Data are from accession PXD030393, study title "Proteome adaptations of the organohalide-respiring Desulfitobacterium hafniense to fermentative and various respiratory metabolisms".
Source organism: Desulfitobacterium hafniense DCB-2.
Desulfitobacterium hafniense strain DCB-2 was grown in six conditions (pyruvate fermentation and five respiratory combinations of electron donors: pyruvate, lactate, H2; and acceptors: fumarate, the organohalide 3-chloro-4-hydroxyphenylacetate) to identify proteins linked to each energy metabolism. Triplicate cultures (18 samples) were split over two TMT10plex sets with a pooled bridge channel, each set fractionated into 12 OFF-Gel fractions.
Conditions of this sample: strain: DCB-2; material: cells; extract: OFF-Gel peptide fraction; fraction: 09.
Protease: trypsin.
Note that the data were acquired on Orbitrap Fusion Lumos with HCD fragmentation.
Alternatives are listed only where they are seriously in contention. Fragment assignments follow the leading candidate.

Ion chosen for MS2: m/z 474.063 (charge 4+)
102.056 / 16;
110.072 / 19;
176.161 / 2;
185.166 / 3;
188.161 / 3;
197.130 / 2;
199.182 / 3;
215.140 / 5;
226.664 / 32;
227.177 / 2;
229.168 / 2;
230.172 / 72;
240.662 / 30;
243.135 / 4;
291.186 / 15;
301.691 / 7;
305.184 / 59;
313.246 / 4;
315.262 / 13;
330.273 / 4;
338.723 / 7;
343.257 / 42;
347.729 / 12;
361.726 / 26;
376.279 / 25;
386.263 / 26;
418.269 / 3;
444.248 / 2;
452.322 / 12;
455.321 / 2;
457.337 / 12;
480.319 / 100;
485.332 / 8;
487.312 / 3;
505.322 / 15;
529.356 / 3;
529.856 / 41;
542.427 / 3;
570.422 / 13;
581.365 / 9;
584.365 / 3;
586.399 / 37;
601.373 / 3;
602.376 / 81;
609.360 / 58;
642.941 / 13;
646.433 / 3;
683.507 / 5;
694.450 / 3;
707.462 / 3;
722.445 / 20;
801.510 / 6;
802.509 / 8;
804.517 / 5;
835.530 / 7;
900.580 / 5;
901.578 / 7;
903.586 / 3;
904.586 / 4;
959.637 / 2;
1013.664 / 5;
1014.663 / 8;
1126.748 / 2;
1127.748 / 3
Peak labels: 376.279 [y1], 505.322 [y2], 602.376 [y3], 301.691 [y3 2+], 959.637 [y4], 529.856 [y5 2+], 586.399 [y6 2+], 642.941 [y7 2+], 707.462 [y8 2+], 343.257 [b1], 480.319 [b2], 240.662 [b2 2+], 609.360 [b3], 305.184 [b3 2+], 722.445 [b4], 361.726 [b4 2+], 835.530 [b5], 418.269 [b5 2+], 646.433 [b7 2+], 487.312 [y2-H2O], 584.365 [y3-H2O], 315.262 [a1], 452.322 [a2], 581.365 [a3], 694.450 [a4], 199.182 [int. LL-CO], 215.140 [int. EL-CO], 227.177 [int. LL], 243.135 [int. EL], 455.321 [int. K(tmt)P], 457.337 [int. VK(tmt)], 570.422 [int. LVK(tmt)], 683.507 [int. LLVK(tmt)], 102.056 [imm. E], 110.072 [imm. H], 230.172 [tag ion]
What it could be:
- (tmt)-LHELLVK(tmt)PEK(tmt): almost certain
PTMs: a TMT 6/10/11-plex tag on the N-terminus, a TMT 6/10/11-plex tag on K7 and a TMT 6/10/11-plex tag on K10
Molecular formula: C80[13C]12H156N17[15N]3O21
Share of listed intensity explained: 80%
Bonds covered: 9 of 9
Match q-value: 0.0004
Observed mass: 1892.223 Da
Residues the ladder does not order: none